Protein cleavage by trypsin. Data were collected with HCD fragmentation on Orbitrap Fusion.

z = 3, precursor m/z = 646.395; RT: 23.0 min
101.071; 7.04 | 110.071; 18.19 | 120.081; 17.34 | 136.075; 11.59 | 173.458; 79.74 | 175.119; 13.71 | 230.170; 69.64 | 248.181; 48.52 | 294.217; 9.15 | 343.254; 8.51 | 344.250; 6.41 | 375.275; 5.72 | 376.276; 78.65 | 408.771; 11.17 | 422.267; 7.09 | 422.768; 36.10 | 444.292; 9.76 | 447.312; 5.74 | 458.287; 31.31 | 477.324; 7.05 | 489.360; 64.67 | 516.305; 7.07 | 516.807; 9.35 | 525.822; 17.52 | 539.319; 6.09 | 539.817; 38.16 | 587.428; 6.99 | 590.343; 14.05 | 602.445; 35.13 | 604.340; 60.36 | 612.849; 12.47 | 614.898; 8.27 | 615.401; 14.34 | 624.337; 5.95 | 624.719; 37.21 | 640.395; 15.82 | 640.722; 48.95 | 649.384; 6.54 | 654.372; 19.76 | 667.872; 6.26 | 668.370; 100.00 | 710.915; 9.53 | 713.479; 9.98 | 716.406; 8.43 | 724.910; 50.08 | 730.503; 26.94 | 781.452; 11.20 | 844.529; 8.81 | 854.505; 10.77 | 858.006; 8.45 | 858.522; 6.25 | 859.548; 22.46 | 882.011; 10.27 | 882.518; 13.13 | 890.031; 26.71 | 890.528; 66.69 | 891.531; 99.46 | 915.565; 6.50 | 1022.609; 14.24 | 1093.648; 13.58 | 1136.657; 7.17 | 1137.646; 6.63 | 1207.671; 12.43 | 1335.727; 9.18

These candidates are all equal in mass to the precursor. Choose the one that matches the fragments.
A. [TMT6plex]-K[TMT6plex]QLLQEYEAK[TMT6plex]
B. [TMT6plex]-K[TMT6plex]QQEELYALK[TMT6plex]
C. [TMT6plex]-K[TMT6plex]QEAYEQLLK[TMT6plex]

C ([TMT6plex]-K[TMT6plex]QEAYEQLLK[TMT6plex]). The matched b and y ions number 5 for A, 6 for B and 20 for C.

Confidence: secure
Peak identities:
mz,ion
668.370,b7++
376.276,y1+
230.170,cleaved tag
489.360,y2+
604.340,b6++
724.910,b8++
640.722,precursor-NH3+++
539.817,b5++
422.768,b3++
602.445,y3+
458.287,b4++
730.503,y4+
859.548,y5+
640.395,precursor-H2O+++
1022.609,y6+
1093.648,y7+
1207.671,b6+
136.075,imm. Y
781.452,b9++
713.479,y4-NH3+
1335.727,b7+
294.217,b1++
844.529,b3+
101.071,imm. Q
587.428,b1+
915.565,b4+